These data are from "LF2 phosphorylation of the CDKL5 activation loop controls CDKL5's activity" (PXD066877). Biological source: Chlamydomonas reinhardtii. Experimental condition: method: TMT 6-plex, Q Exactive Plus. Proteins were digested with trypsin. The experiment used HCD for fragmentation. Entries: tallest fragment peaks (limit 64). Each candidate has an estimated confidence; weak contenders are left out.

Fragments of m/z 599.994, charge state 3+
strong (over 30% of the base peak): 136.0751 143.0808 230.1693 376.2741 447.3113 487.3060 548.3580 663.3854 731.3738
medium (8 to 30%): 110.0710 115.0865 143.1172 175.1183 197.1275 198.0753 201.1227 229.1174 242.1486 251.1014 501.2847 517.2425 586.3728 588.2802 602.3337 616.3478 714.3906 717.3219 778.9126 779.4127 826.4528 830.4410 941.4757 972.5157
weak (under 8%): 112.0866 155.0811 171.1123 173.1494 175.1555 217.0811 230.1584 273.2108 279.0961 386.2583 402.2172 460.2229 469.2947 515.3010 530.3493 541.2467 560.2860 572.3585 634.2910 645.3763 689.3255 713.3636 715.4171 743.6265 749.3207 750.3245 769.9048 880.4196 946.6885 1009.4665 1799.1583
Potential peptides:
1) AAVEK(+229.16)EDYDTAK(+229.16) 0.99
Mods: a TMT 6/10/11-plex tag on K5 and a TMT 6/10/11-plex tag on K12
Molecular formula: C73[13C]8H130N16[15N]2O27
Calculated monoisotopic mass: 1796.9562 Da
Bonds covered: 9 of 11
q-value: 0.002
From protein: Centrosomal protein of 104 kDa (CHLRE_10g431150v5, A0A2K3D9W0)
Position in protein: 253-264
Taxon: Chlamydomonas reinhardtii
Neutral mass: 1796.960 Da
Order not shown by the fragments: K5-E6
Peak identities:
115.0865  a2
136.0751  immonium Y
143.0808  b2
143.1172  internal AV-CO
171.1123  internal AV
201.1227  internal VE-CO
217.0811  internal DT
229.1174  internal VE
230.1693  intact tag
242.1486  b3
251.1014  internal DY-CO
279.0961  internal DY
376.2741  y1
447.3113  y2
469.2947  internal EK(+229.16)-H2O
487.3060  internal EK(+229.16)
530.3493  y3-H2O
548.3580  y3
586.3728  internal VEK(+229.16)
602.3337  internal K(+229.16)ED
616.3478  internal EK(+229.16)E
645.3763  y4-H2O
663.3854  y4
714.3906  y8++
715.4171  internal VEK(+229.16)E
731.3738  internal EK(+229.16)ED
769.9048  y9-H2O++
778.9126  y9++
779.4127  y9++ M+1
826.4528  y5
941.4757  y6
972.5157  b7